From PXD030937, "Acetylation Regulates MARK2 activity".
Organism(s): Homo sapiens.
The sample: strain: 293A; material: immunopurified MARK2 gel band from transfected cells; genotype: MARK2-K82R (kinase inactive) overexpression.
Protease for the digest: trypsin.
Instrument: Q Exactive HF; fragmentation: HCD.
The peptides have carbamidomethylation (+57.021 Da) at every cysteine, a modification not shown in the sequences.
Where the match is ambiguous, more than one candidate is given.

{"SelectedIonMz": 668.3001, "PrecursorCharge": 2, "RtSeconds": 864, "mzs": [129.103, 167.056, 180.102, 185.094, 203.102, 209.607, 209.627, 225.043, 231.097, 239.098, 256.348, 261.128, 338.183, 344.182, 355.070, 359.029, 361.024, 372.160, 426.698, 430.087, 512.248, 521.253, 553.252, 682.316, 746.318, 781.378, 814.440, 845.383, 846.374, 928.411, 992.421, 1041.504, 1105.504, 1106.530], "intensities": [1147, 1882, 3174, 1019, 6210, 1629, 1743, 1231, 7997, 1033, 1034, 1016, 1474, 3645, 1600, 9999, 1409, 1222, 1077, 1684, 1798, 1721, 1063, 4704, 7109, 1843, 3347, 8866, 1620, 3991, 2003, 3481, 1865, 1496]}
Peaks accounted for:
y6	746.318
y7 +V	845.383
y8 +M[Oxidation]	992.421
y9 +L	1105.504
y9(2+)	553.252
b2 +TE	231.097
b3 +L	344.182
y9-CH4SO	1041.504
y9-CH4SO(2+)	521.253
a2	203.102
internal LM[Oxidation]	261.128
Peptide candidates:
#1 TELM[Oxidation]VSM[Dioxidation]GYTR (confidence 35%)
#2 another sequence or form (confidence 65%)